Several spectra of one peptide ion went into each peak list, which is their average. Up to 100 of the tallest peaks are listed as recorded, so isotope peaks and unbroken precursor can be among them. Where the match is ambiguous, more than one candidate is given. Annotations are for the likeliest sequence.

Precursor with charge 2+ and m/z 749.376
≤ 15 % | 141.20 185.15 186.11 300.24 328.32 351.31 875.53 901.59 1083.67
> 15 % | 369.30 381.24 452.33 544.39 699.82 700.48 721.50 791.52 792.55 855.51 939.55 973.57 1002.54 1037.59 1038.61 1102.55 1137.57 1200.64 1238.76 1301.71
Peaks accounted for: 381.24 y3 +SM[+15.9949]K, 452.33 y4 +A, 855.51 y9, 1002.54 y10 +M[+15.9949], 1200.64 y12 +VV, 1301.71 y13 +T, 699.82 y14^2 +P, 1083.67 y11-18, 369.30 a4
Interpretation: VPTVVM[+15.9949]AFAGGASM[+15.9949]K (prob. 99%)
Mods: oxidation on M6 and oxidation on M14
Formula: C65H108N16O20S2
Calculated mass: 1496.7367 Da
Backbone bonds with an ion: 7 of 14
Order not shown by the fragments: A7-G11, S13-K15

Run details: The sample under study is from Zea mays. Fragmentation: HCD. Expect fragment mass errors of up to 0.5 m/z.